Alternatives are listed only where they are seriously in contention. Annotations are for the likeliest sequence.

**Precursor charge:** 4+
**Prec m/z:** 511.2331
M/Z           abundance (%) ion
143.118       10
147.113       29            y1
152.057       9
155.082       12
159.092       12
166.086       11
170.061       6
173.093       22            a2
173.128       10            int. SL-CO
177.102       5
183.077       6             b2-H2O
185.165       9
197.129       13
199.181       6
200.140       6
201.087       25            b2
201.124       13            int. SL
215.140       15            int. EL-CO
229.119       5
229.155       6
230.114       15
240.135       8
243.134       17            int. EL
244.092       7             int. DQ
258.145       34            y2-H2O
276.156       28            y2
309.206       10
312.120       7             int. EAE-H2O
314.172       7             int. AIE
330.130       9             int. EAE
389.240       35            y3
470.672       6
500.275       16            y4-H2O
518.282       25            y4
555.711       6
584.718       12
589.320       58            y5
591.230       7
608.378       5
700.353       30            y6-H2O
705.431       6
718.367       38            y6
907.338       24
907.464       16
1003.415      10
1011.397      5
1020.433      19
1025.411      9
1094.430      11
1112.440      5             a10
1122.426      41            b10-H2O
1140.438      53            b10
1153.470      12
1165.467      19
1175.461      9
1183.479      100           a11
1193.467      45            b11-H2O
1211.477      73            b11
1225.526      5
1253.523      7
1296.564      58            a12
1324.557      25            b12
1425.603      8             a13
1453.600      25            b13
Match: AEDQELESLSAIEAELEK with a calcium ion in place of two protons (+37.947 Da) (unlocalised)
Confidence: 0.90
Alternatives: none
Taxon: Mus musculus
Measured neutral mass: 2040.903 Da

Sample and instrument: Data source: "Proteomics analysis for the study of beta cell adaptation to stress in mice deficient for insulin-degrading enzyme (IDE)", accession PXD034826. The sample was obtained from Mus musculus. The study asks how deficiency of insulin-degrading enzyme (IDE) affects protein homeostasis and the unfolded protein response in pancreatic beta cells. Islets from three IDE knockout and three wild-type non-obese diabetic (NOD) mice were compared by label-free proteomics, each sample injected three times. Recorded for this sample: strain: NOD; material: pancreatic islets. Digestion was done with trypsin. Acquisition instrument: timsTOF. These are deconvoluted peaks, so an ion of higher charge, the precursor included, can appear at its 1+ m/z.